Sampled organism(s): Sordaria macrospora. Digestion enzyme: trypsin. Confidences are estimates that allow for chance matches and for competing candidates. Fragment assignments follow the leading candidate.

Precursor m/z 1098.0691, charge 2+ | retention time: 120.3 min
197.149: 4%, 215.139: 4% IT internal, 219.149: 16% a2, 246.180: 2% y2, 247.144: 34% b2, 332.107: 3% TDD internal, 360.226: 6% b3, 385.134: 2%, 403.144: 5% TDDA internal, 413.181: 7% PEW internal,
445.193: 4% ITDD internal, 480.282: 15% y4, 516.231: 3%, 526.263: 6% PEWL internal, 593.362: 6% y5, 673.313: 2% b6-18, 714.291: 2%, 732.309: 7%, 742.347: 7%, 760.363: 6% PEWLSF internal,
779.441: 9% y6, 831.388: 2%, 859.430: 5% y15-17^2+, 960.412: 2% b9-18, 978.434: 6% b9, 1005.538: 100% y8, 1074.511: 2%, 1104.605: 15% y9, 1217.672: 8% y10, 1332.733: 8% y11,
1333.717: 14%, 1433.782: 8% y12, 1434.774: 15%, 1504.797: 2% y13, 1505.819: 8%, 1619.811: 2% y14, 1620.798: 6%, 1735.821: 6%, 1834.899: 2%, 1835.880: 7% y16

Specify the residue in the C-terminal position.
K, lysine.

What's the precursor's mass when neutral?
2194.124 Da, found by subtracting 1.00728 from the m/z and multiplying the difference by 2.

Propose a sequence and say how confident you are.
VFITDDATDLVPEWLSFVK, 99%

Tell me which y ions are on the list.
y2, y4, y5, y6, y8, y9, y10, y11, y12, y13, y14 and y16.

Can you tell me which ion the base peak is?
The peak at m/z 1005.538 is the ion y8, which here means the last 8 residues (PEWLSFVK), charge 1+.

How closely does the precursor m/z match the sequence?
A theoretical m/z of 1098.0672 puts the error at +1.8 ppm.